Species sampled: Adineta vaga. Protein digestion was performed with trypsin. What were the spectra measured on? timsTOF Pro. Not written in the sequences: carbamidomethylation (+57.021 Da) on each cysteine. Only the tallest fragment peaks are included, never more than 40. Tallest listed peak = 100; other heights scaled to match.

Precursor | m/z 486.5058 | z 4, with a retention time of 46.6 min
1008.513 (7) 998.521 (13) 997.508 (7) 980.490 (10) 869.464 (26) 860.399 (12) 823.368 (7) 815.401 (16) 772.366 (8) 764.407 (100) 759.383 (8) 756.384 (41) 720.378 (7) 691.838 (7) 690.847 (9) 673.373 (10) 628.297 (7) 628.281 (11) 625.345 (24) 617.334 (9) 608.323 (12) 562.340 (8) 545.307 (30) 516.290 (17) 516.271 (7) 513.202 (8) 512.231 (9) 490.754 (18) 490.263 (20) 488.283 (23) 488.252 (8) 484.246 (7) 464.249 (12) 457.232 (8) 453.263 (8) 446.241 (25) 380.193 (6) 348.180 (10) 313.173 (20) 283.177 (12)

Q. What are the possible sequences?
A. {"GKYPVQCIQLMHEIAR": "99%"}

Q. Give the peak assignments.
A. 313.173 y5^2, 380.193 int(HEI), 446.241 b4, 488.252 int(YPVQ), 488.283 y4, 490.263 y8-18^2, 490.754 y8-17^2, 545.307 b5, 608.323 y5-17, 625.345 y5, 673.373 b6, 690.847 y11-18^2, 756.384 y6, 815.401 b7-18, 869.464 y7, 980.490 y8-17, 997.508 y8

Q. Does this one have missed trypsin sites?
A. 1 missed: after K2.

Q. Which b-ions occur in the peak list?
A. b4, b5 and b6.

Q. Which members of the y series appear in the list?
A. y4, y5, y6, y7 and y8.

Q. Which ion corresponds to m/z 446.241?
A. m/z 446.241, ion b4, the first 4 residues (GKYP), charge 1+.